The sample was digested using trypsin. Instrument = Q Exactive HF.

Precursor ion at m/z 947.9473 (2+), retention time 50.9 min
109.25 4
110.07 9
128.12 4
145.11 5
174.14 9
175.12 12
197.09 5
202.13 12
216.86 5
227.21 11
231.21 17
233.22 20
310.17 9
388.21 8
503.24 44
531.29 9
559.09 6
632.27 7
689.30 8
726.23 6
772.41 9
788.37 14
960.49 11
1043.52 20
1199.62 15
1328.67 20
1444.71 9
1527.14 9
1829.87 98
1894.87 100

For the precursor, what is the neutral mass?
1893.880 Da, from (m/z − 1.00728) × 2.

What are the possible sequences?
[iTRAQ4plex]-GWDEGVM[Oxidation]GMQLGEVAR
Estimated confidence: probable
Other candidates: [iTRAQ4plex]-GWDEGVMGM[Oxidation]QLGEVAR (outside chance)
Too few site-determining ions to place the modification firmly.

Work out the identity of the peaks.
cleaved tag = 145.11, a1 = 174.14, y1 = 175.12, b1 = 202.13, b2 = 388.21, b3 = 503.24, y5 = 531.29, b4 = 632.27, b5 = 689.30, b6 = 788.37, y9 = 960.49, y10-CH4SO = 1043.52, y12-CH4SO = 1199.62

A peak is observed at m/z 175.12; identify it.
The ion y1 accounts for m/z 175.12: the last residue (R), charge 1+.